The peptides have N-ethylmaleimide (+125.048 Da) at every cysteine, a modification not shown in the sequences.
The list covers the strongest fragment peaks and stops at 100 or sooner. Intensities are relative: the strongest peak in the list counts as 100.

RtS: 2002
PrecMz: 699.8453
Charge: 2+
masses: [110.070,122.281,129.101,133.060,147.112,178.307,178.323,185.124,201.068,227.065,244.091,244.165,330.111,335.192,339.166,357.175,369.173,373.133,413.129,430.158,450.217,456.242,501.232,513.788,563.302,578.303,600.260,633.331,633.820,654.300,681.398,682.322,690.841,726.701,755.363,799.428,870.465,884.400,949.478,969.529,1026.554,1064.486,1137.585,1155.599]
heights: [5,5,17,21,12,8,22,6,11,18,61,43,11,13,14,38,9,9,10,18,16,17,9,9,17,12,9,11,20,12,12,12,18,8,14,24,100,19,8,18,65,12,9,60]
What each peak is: 110.070 is Imm-H, 129.101 is y1-H2O, 147.112 is y1, 227.065 is b2-NH3, 244.091 is b2, 335.192 is y3, 357.175 is internal-EGVA, 373.133 is b3, 413.129 is b4-NH3, 430.158 is b4, 450.217 is y4, 563.302 is y5, 578.303 is y11++, 600.260 is b6, 633.331 is y12-H2O++, 633.820 is y12-NH3++, 690.841 is parent-H2O++, 799.428 is y7, 870.465 is y8, 949.478 is b9, 969.529 is y9, 1026.554 is y10, 1064.486 is b10, 1137.585 is y11-H2O, 1155.599 is y11
ID: DQEGVAVHLDSTK
Posterior probability: 99%
Modified residues: none; Formula: C58H95N17O23; Explained intensity: 70%; Bond coverage: 9 of 12; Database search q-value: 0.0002; Neutral mass: 1397.676 Da; Specificity: one end was not made by the enzyme

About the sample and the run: The study covers Yarrowia lipolytica and Rhodotorula toruloides. Sample details: strain: IFO0880; material: cells; method: label-free data-dependent acquisition, Orbitrap Fusion Lumos. Protein digestion was performed with trypsin. Fragmentation was carried out by HCD.